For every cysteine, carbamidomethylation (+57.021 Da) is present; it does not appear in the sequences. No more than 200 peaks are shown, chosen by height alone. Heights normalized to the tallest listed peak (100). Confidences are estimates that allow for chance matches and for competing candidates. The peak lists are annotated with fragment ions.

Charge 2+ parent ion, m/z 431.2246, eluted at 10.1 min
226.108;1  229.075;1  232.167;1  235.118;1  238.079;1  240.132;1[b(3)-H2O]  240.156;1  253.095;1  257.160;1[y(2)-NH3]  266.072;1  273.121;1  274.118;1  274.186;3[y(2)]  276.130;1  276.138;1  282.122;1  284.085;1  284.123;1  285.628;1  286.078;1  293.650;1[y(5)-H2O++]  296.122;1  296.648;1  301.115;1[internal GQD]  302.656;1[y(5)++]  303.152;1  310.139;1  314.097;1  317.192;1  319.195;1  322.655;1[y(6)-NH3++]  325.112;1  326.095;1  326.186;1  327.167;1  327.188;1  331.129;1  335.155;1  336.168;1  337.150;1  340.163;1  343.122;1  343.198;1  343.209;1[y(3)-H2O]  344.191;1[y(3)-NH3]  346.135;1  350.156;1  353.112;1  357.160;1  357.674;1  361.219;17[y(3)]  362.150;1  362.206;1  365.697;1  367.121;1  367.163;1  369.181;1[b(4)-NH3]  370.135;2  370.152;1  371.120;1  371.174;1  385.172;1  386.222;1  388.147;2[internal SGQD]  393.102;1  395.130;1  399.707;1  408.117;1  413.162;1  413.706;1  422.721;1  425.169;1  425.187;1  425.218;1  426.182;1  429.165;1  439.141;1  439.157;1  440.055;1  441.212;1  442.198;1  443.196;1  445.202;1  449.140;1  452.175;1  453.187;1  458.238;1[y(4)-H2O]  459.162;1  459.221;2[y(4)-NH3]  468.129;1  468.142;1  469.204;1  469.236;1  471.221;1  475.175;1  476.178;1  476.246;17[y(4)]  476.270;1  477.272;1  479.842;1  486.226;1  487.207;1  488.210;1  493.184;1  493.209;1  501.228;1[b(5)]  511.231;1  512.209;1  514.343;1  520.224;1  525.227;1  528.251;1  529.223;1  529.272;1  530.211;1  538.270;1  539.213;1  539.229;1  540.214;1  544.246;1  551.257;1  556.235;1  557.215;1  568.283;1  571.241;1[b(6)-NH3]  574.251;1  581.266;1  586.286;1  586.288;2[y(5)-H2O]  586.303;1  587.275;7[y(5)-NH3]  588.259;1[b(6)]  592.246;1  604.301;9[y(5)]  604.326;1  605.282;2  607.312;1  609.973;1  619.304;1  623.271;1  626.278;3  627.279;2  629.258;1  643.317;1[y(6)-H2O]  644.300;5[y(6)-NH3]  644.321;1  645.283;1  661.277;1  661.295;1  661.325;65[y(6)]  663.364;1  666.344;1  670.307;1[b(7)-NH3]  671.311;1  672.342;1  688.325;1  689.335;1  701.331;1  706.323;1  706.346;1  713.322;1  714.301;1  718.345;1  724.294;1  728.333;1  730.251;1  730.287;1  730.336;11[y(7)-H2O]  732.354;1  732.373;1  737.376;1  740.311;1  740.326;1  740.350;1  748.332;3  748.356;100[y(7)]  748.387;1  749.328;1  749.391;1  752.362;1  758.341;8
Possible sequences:
* LSGQDSVR | firm
Mods: none; Chemical formula: C34H60N12O14; Calculated mass: 860.4352 Da; Explained intensity: 76%; Bond coverage: 6 of 7; Source protein: 2-oxoglutarate dehydrogenase E1 component (sucA, A0A0H3C4B5); Protein positions: 655-662; Species: Caulobacter vibrioides; Precursor neutral mass: 860.435 Da

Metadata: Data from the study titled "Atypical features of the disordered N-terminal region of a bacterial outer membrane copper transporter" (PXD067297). Sample species: Caulobacter vibrioides NA1000. Recorded for this sample: strain: NA1000; medium: PYE. Digestion of the proteins employed trypsin. Instrument for these spectra: timsTOF Pro.